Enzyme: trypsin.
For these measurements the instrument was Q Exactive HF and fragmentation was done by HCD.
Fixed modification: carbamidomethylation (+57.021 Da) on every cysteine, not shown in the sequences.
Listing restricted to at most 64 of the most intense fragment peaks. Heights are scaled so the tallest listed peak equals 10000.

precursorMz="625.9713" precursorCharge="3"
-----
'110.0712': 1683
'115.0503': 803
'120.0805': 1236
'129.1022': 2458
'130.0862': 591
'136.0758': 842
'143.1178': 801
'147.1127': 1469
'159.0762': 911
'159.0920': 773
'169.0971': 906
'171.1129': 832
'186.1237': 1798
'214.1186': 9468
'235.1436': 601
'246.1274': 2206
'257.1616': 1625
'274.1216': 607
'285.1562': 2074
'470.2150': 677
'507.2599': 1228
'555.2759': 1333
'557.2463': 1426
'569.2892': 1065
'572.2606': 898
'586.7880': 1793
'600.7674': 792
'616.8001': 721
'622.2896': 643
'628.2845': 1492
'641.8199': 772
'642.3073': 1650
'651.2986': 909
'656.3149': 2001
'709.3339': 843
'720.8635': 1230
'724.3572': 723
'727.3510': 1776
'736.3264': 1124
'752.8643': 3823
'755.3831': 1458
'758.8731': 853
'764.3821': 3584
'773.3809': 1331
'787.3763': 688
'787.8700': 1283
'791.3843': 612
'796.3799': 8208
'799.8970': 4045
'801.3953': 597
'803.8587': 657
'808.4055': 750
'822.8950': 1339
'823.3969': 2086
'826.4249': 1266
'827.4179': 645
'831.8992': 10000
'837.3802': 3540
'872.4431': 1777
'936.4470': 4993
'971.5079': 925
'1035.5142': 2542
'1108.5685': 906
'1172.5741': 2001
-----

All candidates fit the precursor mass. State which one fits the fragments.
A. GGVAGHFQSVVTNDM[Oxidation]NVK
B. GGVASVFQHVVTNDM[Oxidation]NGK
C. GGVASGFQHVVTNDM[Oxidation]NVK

The answer is C.

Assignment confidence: 99%
Fragment ions:
147.11  y1 +K
507.26  y4 +M[Oxidation]NV
622.29  y5 +D
736.33  y6 +N
837.38  y7 +T
936.45  y8 +V
1035.51  y9 +V
1172.57  y10 +H
586.79  y10(2+)
724.36  y12(2+) +FQ
752.86  y13(2+) +G
796.38  y14(2+) +S
831.90  y15(2+) +A
115.05  b2 +GG
214.12  b3 +V
285.16  b4 +A
129.10  y1-H2O
130.09  y1-NH3
773.38  y7-CH4SO
872.44  y8-CH4SO
1108.57  y10-CH4SO
641.82  y11-H2O(2+)
642.31  y11-NH3(2+)
720.86  y13-CH4SO(2+)
764.38  y14-CH4SO(2+)
787.38  y14-H2O(2+)
787.87  y14-NH3(2+)
799.90  y15-CH4SO(2+)
822.90  y15-H2O(2+)
186.12  a3
257.16  a4
143.12  internal VA-CO
159.08  internal AS
171.11  internal VA
470.22  internal GFQH
110.07  Imm-H
120.08  Imm-F
823.40  y15-H2O(2+) isotope